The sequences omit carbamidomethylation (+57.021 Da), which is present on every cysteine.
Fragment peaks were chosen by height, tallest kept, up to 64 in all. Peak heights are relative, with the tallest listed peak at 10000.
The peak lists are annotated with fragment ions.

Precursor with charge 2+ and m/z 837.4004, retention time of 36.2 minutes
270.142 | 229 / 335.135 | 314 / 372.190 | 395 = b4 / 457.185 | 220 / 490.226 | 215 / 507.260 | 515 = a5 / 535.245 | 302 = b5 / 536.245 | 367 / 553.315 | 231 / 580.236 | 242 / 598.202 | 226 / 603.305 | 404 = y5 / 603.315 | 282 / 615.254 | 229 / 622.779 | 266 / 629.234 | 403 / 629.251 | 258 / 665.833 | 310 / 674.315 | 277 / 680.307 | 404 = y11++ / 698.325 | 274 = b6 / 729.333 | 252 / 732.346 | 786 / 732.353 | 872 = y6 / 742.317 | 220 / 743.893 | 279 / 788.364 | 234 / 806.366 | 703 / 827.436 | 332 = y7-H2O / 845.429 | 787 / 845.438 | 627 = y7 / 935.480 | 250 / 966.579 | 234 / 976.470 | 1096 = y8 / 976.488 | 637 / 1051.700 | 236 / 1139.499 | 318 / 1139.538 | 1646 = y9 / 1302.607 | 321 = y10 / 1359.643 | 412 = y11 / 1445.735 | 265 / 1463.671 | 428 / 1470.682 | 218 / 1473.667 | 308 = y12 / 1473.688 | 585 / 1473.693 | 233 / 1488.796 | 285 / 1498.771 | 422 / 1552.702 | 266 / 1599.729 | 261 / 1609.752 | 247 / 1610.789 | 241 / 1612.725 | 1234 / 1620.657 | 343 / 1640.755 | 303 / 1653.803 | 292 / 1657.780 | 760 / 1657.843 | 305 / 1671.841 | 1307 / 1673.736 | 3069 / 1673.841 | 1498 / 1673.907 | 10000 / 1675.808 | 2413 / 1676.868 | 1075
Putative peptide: TVNGYYMLEQQAEK
Certainty: 99%
Modified residues: none; Matched intensity: 18%; Cleavages seen: 8 of 13; Residues whose order the peaks leave open: T1-V2, Q10-K14

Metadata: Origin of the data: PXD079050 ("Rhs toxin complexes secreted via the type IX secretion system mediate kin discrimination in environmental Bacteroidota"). The sample material stems from Chryseobacterium nematophagum. Sample conditions: material: culture supernatant (secreted proteins); time: overnight culture; extract: TCA precipitation. The protein sample was treated with trypsin for digestion. MS used: timsTOF HT.